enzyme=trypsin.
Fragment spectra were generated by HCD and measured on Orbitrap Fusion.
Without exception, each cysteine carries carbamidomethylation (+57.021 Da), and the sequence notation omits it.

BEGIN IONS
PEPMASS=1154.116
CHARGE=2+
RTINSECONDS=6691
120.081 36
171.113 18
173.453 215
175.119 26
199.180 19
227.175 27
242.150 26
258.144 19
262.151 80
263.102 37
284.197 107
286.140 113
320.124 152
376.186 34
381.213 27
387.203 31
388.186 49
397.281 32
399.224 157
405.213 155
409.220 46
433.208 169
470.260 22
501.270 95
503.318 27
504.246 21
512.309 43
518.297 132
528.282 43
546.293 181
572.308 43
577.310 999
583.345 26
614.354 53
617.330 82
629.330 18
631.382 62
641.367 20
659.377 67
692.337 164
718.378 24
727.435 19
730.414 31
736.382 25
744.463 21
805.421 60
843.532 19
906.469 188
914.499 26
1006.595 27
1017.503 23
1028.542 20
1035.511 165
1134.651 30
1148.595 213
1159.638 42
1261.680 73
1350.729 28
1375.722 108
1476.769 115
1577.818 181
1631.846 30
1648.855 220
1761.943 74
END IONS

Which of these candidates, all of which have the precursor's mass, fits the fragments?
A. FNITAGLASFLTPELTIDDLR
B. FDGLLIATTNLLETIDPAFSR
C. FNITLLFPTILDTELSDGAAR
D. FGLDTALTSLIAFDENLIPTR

Which one? B, FDGLLIATTNLLETIDPAFSR.

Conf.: 99%
Peak annotations:
- imm(F), 120.081
- internal GL, 171.113
- y1, 175.119
- internal LL-CO, 199.180
- internal LL, 227.175
- y2, 262.151
- b2, 263.102
- internal GLL, 284.197
- internal DGL, 286.140
- b3, 320.124
- internal GLLI, 397.281
- internal DGLL, 399.224
- a4, 405.213
- y3, 409.220
- b4, 433.208
- a5, 518.297
- b5-H2O, 528.282
- b5, 546.293
- y5, 577.310
- a6, 631.382
- b6-H2O, 641.367
- b6, 659.377
- y6, 692.337
- b7, 730.414
- y7, 805.421
- y8, 906.469
- b9-H2O, 914.499
- y9-H2O, 1017.503
- b10-H2O, 1028.542
- y9, 1035.511
- y10, 1148.595
- b11, 1159.638
- y11, 1261.680
- y12, 1375.722
- y13, 1476.769
- y14, 1577.818
- y15, 1648.855
- y16, 1761.943
Apparently also in the isolation window: LQEVTGRPFVTAGDLVEATQDTGAYVQISGVLK (3+), giving b2 242.150, b4 470.260, y5 503.318, y7 744.463, y8 843.532, y9 1006.595, y11 1134.651, y13 1350.729